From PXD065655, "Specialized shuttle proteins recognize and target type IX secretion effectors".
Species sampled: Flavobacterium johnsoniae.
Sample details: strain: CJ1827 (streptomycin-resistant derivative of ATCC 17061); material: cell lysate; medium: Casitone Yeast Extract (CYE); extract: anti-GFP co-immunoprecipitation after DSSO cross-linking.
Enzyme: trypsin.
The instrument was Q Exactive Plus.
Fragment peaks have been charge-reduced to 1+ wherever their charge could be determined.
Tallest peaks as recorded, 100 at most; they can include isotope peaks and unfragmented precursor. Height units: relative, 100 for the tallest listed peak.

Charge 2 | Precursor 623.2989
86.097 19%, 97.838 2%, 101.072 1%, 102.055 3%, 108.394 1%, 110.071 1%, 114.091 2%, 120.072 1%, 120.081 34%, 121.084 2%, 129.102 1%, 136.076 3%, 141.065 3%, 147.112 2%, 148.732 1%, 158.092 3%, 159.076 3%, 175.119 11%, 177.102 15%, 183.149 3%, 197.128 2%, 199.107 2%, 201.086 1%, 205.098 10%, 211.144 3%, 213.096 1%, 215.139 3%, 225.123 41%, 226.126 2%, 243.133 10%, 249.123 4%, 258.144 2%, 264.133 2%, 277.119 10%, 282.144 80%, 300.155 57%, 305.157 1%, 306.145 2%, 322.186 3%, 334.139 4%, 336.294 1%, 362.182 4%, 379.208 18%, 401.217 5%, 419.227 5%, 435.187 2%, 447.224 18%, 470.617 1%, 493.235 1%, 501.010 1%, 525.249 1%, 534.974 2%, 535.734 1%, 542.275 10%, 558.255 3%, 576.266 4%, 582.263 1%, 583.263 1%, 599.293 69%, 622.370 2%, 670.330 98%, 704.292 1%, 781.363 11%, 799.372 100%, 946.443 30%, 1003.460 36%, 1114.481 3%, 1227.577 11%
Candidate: (+27.99)-ITGFEAGYGFR (confidence 0.90)
Chemical formula: C58H80N14O17 | Monoisotopic mass: 1244.5826 Da | Bond coverage: 9 of 10 | Neutral mass: 1244.583 Da | Stretches of unproven order: I1-T2
Peak assignments: 86.10 (imm L/I), 102.06 (imm E), 114.09 (a(1)+), 120.08 (imm F), 121.08 (imm F iso1), 136.08 (imm Y), 141.07 (int(TG-H2O)), 158.09 (y(1)-NH3+), 159.08 (int(TG)), 175.12 (y(1)+), 177.10 (int(GF-CO)), 201.09 (int(EA)), 205.10 (int(GF)), 215.14 (a(2)+), 225.12 (b(2)-H2O+), 226.13 (b(2)-H2O+ iso1), 243.13 (b(2)+), 249.12 (int(FE-CO)), 277.12 (int(FE)), 282.14 (b(3)-H2O+), 300.16 (b(3)+), 305.16 (y(2)-NH3+), 306.15 (int(TGF)), 322.19 (y(2)+), 334.14 (int(GFE)), 362.18 (y(3)-NH3+), 379.21 (y(3)+), 419.23 (a(4)+), 435.19 (int(TGFE)), 447.22 (b(4)+), 525.25 (y(4)-NH3+), 542.28 (y(4)+), 558.26 (b(5)-H2O+), 576.27 (b(5)+), 582.26 (y(5)-NH3+), 599.29 (y(5)+), 670.33 (y(6)+), 781.36 (y(7)-H2O+), 799.37 (y(7)+), 946.44 (y(8)+), 1003.46 (y(9)+)